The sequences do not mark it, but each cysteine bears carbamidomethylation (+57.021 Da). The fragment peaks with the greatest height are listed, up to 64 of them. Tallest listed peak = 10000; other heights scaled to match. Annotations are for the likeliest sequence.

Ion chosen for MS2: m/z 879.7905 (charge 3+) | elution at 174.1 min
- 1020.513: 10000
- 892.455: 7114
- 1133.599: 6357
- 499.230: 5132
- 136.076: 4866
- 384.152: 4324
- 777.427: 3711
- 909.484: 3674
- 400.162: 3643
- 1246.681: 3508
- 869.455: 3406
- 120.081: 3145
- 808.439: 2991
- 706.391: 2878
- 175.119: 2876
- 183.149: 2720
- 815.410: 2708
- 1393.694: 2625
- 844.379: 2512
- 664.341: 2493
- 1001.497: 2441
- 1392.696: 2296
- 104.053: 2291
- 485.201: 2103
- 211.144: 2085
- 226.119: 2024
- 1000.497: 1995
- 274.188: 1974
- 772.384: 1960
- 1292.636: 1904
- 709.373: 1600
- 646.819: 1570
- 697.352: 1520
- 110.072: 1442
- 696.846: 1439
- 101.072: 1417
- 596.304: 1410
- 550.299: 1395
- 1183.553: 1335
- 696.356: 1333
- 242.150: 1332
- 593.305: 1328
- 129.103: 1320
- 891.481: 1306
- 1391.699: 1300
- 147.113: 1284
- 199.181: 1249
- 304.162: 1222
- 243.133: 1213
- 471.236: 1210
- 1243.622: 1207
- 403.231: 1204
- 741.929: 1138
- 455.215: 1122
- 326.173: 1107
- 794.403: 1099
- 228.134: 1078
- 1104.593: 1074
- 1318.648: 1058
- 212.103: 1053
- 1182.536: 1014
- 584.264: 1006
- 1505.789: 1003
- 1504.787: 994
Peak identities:
175.119 → y1
274.188 → y2
403.231 → y3
550.299 → y4
664.341 → y5
777.427 → y6
892.455 → y7
1020.513 → y8
1133.599 → y9
1246.681 → y10
400.162 → b3
499.230 → b4
709.373 → b6
808.439 → b7
909.484 → b8
1292.636 → b12
646.819 → b12++
1391.699 → b13
696.356 → b13++
1504.787 → b14
891.481 → b8-H2O
471.236 → a4
183.149 → internal PL-CO
211.144 → internal PL
212.103 → internal PN
228.134 → internal LN
242.150 → internal IQ
384.152 → internal PNGD
596.304 → internal PNGDVL
101.072 → imm(Q)
110.072 → imm(H)
120.081 → imm(F)
1505.789 → b14 iso1
Best candidate: FDHVPLVTPNGDVLIQDLNFEVR, probability 0.99
Mods: none; Formula: C120H185N31O36; Monoisotopic mass: 2636.3599 Da; Cleavages seen: 16 of 22; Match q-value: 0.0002; Taxon: Gallus gallus; Precursor neutral mass: 2636.350 Da; Residues the ladder does not order: F1-H3, P5-L6, P9-D12

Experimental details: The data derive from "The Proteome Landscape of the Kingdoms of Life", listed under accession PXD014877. Sample conditions: organism: Gallus gallus; fraction: high-pH fraction 7. Enzyme: trypsin. Recorded with HCD fragmentation (instrument: Q Exactive).